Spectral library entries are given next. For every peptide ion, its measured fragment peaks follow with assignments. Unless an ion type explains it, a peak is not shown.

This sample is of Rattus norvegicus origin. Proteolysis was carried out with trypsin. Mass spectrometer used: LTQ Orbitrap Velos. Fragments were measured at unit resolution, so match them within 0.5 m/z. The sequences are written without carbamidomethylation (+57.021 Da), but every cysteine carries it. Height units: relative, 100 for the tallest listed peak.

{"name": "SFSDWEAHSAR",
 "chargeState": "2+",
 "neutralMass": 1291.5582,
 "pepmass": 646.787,
 "mz": [207.05, 235.16, 246.12, 304.10, 322.11, 333.17, 419.17, 428.86, 437.15, 470.23, 471.29, 486.32, 520.89, 529.86, 541.27, 542.31, 595.26, 603.36, 605.27, 623.21, 637.90, 670.30, 671.31, 734.24, 752.16, 805.41, 823.29, 856.40, 857.39, 960.36, 961.36, 971.45, 972.49, 1047.35, 1058.42, 1059.50, 1118.53],
 "intensity": [19.74, 10.62, 4.77, 4.92, 4.53, 24.93, 10.88, 15.20, 11.19, 38.75, 8.26, 12.50, 12.62, 71.24, 60.84, 12.52, 11.19, 13.95, 10.21, 14.98, 100.00, 54.59, 15.08, 6.83, 9.15, 7.84, 6.06, 48.85, 14.25, 27.73, 10.87, 17.98, 9.72, 6.74, 37.23, 18.95, 5.91],
 "ion": ["a2", "b2", "y2", "b3-H2O", "b3", "y3", "b4-H2O", "y7²⁺", "b4", "y4", "y4 M+1", "y8²⁺", "y9-H2O²⁺", "y9²⁺", "y5", "y5 M+1", "a5", "y10²⁺", "b5-H2O", "b5", "precursor-H2O²⁺", "y6", "y6 M+1", "b6-H2O", "b6", "b7-H2O", "b7", "y7", "y7 M+1", "b8", "b8 M+1", "y8", "y8 M+1", "b9", "y9", "y9 M+1", "b10"]}
How sure: confident, 99%

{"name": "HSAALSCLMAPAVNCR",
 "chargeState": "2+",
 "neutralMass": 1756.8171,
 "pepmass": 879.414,
 "mz": [367.26, 449.19, 548.32, 716.29, 717.45, 787.49, 788.41, 840.41, 918.45, 919.52, 971.45, 972.53, 1024.36, 1031.58, 1032.70, 1042.45, 1043.45, 1111.57, 1191.51, 1210.61, 1278.49, 1279.44, 1309.49, 1310.62],
 "intensity": [8.64, 14.50, 7.37, 100.00, 15.84, 49.70, 14.56, 18.73, 31.22, 10.87, 31.87, 9.64, 7.44, 11.27, 7.55, 78.59, 29.10, 9.18, 17.38, 7.48, 31.80, 18.08, 16.06, 8.71],
 "ion": ["b4", "y3", "y4", "y6", "y6 M+1", "y7", "y7 M+1", "b8", "y8", "y8 M+1", "b9", "b9 M+1", "b10-H2O", "y9", "y9 M+1", "b10", "b10 M+1", "a11", "y10", "b12", "y11", "y11 M+1", "b13", "b13 M+1"]}
How sure: confident, 99%